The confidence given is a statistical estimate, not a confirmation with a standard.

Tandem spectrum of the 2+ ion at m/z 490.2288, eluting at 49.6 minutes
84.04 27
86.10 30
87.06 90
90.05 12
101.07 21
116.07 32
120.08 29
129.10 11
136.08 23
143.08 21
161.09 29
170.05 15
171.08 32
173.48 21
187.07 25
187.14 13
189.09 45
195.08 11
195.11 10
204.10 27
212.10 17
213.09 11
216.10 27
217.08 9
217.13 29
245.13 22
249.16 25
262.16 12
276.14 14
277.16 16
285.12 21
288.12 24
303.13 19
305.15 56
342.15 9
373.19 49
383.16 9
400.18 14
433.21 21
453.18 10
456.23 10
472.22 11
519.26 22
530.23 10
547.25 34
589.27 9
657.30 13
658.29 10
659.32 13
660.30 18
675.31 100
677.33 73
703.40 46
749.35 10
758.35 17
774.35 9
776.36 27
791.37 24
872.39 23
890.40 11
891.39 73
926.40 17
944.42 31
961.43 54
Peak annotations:
imm Q-NH3	84.04
imm N	87.06
y1	90.05
imm Q	101.07
imm F	120.08
a2	161.09
b2-H2O	171.08
y2-NH3	187.07
b2	189.09
y2	204.10
NP internal	212.10
TN internal	216.10
PF-CO internal	217.13
PF internal	245.13
FQ internal	276.14
b3-H2O	285.12
y3-NH3	288.12
b3	303.13
y3	305.15
PFQ internal	373.19
b4-NH3	383.16
b4	400.18
y4	433.21
a5	519.26
b5-NH3	530.23
b5	547.25
b6-H2O	657.30
b6-NH3	658.29
y6-H2O	659.32
y6-NH3	660.30
b6	675.31
y6	677.33
b7-H2O	758.35
b7	776.36
y7	791.37
b8-H2O	872.39
b8	890.40
Peptide: STNPFQTNA (0.99)
Elemental formula: C41H62N12O16
Precursor mass error: +2.4 ppm
Matched intensity: 66%
Backbone bonds with an ion: 7 of 8
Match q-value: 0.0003
Source protein: Arf-GAP domain and FG repeat-containing protein 1 (AGFG1, P52594)
Location: 447-455
Organism: Homo sapiens
Observed mass: 978.443 Da
Order not shown by the fragments: S1-T2

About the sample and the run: Species sampled: Homo sapiens. Sample details: run type: fraction series; strain: SK-N-MC expressing HLA-A*02:01; material: cells; health: Ewing sarcoma; treatment: untreated; extract: HLA class I peptides (bb7.2 immunoprecipitation); fraction: 3. The experiment did not involve protease digestion of the sample. Data were collected on Orbitrap Fusion.